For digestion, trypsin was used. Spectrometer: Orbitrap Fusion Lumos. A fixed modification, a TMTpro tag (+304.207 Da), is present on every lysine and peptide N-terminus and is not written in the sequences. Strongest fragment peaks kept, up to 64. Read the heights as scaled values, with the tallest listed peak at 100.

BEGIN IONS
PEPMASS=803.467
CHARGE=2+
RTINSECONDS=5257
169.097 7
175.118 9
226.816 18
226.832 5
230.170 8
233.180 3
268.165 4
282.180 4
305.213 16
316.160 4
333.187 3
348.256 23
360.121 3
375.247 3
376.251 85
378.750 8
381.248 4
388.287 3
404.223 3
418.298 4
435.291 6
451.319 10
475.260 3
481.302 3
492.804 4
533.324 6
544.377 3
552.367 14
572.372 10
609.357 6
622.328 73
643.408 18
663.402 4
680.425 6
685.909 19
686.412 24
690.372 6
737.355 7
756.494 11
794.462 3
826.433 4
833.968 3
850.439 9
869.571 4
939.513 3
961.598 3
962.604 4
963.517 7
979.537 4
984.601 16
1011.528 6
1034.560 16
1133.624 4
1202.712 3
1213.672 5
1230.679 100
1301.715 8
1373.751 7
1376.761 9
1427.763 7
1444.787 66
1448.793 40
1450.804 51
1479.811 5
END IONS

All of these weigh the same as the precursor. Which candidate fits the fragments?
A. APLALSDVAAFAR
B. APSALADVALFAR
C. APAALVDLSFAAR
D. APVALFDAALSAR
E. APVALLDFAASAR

Answer E: APVALLDFAASAR. Per candidate, the matched b and y ions number 5 for A, 4 for B, 4 for C, 11 for D and 18 for E.

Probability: 99%
Assigned peaks: y1+ +R = 175.12; y3+ +SA = 333.19; y4+ +A = 404.22; y5+ +A = 475.26; y6+ +F = 622.33; y7+ +D = 737.36; y8+ +L = 850.44; y9+ +L = 963.52; y10+ +A = 1034.56; y11+ +V = 1133.62; y12+ +P = 1230.68; b1+ +A = 376.25; b3+ +PV = 572.37; b4+ +A = 643.41; b5+ +L = 756.49; b6+ +L = 869.57; b7+ +D = 984.60; b9+ +FA = 1202.71; y3-NH3+ = 316.16; a1+ = 348.26; a3+ = 544.38; precursor-H2O++ = 794.46; int(PVA) = 268.17; int(PVAL) = 381.25; int(PVALLD) = 609.36; intact tag = 305.21